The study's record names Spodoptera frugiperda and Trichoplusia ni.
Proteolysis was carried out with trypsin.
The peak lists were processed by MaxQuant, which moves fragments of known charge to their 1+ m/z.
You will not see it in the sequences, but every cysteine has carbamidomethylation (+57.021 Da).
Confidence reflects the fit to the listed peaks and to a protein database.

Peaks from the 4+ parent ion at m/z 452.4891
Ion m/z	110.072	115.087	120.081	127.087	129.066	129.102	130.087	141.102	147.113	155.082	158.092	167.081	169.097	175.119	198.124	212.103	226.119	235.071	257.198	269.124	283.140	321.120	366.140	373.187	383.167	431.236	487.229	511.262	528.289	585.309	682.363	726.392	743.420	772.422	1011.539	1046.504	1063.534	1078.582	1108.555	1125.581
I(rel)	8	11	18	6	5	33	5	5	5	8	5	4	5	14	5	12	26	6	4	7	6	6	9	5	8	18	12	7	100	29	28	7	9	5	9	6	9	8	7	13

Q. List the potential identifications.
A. KKPQFNPNGNPGPANAR - high

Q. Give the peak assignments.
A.
- F immonium, 120.081
- PG-CO internal, 127.087
- b2^2, 129.102
- PA-CO internal, 141.102
- PG internal, 155.082
- y1-NH3, 158.092
- PA internal, 169.097
- y1, 175.119
- PQ-CO internal, 198.124
- NP internal, 212.103
- PQ internal, 226.119
- b2, 257.198
- PNG internal, 269.124
- PAN internal, 283.140
- PQF internal, 373.187
- NPNG internal, 383.167
- y4, 431.236
- PQFN internal, 487.229
- y5-NH3, 511.262
- y5, 528.289
- y6, 585.309
- y7, 682.363
- b6-NH3, 726.392
- b6, 743.420
- b9, 1011.539
- b10-NH3, 1108.555
- b10, 1125.581

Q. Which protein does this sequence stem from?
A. Uncharacterized protein LOC118276713 (LOC118276713, A0A9R0EQH3, Spodoptera frugiperda), residues 114 to 130; number of other genes with the same peptide: 1.

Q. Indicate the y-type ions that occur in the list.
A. y1, y4, y5, y6 and y7.

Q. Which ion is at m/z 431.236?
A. Ion y4 is the peak at m/z 431.236: the last 4 residues (ANAR), charge 1+.

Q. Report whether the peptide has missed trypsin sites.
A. The number of missed sites is 1: after K1.